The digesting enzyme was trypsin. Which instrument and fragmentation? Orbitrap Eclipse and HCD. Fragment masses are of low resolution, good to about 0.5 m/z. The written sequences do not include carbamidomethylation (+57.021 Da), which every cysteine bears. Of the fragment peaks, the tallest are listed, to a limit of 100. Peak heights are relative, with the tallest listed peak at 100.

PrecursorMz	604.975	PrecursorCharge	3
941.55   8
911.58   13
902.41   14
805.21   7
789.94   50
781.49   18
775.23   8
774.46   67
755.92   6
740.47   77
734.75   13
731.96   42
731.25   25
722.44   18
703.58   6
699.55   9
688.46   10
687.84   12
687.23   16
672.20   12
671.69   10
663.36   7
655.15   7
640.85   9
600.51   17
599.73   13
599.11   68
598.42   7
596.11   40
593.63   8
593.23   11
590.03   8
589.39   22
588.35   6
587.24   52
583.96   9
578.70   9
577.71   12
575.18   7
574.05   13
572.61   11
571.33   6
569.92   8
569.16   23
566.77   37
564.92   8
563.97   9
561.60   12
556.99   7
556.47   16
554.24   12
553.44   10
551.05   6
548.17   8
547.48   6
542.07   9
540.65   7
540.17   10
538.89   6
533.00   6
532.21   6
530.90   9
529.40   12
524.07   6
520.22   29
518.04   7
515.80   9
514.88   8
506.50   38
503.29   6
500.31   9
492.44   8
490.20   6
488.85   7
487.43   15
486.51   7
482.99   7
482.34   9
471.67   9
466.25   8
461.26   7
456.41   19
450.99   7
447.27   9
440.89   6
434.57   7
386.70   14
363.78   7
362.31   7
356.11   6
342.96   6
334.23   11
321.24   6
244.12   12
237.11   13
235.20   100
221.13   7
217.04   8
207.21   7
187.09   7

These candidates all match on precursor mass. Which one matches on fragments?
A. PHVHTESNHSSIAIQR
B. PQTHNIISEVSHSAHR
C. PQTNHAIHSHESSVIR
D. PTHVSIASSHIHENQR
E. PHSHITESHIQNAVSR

Best fit: A
Count the b and y ions that match: 21 for A, 5 for B, 4 for C, 4 for D and 6 for E.

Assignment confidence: 99%
Assigned peaks: 207.21 a2 | 235.20 b2 | 334.23 b3 | 456.41 y8^2 | 487.43 y4 | 520.22 b9^2 | 556.99 y10^2 | 563.97 b10^2 | 599.11 prec-H2O^3 | 600.51 y5 | 672.20 y12^2 | 699.55 b13^2 | 740.47 y13^2 | 755.92 b14^2 | 774.46 y7 | 789.94 y14^2 | 902.41 b8 | 911.58 y8